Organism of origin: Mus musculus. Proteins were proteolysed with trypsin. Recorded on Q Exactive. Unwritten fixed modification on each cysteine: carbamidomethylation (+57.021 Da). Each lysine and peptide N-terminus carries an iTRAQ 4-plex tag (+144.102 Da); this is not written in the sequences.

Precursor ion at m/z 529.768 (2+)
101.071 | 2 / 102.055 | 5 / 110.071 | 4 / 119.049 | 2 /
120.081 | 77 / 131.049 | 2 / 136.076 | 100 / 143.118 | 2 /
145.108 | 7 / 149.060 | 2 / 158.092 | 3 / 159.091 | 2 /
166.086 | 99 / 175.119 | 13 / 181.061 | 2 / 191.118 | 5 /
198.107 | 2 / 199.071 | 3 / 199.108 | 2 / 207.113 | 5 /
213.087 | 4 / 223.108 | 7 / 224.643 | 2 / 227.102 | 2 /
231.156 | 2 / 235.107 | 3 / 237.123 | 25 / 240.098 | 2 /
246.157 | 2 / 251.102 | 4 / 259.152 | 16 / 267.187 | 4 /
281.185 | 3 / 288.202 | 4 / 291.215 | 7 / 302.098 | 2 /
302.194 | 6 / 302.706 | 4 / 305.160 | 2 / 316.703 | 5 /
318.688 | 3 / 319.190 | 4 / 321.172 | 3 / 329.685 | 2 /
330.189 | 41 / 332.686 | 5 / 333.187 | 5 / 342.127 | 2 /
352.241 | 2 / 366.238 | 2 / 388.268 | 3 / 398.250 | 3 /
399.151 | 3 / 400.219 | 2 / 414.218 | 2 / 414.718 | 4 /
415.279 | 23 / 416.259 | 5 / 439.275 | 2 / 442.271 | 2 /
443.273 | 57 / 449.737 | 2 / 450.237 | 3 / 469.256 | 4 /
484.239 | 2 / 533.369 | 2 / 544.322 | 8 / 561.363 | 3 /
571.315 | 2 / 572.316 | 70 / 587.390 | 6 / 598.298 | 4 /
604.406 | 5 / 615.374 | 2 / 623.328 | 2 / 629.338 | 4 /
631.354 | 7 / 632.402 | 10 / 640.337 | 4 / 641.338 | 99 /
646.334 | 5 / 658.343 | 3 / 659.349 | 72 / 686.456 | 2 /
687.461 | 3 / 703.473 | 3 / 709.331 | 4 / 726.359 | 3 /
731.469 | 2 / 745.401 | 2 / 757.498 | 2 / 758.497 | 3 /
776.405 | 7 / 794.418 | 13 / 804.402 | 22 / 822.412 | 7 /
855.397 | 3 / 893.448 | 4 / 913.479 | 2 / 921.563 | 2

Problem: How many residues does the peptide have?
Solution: 8 residues.

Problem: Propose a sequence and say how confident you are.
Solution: NALESYAF [firm]

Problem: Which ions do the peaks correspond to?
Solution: 136.076 -> immonium Y | 166.086 -> y1 | 641.338 -> b5-H2O | 120.081 -> immonium F | 659.349 -> b5 | 572.316 -> b4 | 443.273 -> b3 | 330.189 -> b2 | 237.123 -> y2 | 415.279 -> a3 | 804.402 -> b6-H2O | 259.152 -> b1 | 794.418 -> a6 | 544.322 -> a4 | 822.412 -> b6 | 223.108 -> int. SY-CO | 631.354 -> a5 | 145.108 -> whole tag | 302.194 -> a2 | 102.055 -> immonium E | 207.113 -> int. YA-CO | 893.448 -> b7 | 251.102 -> int. SY | 235.107 -> int. YA | 231.156 -> a1

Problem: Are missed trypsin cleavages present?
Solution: No.

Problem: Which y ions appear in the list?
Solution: y1 and y2.

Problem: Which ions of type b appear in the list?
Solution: b1, b2, b3, b4, b5, b6 and b7.

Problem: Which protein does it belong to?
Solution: Heat shock 70 kDa protein 1-like (Hspa1l, P16627), residues 542 to 549; number of other genes with the same peptide: 9.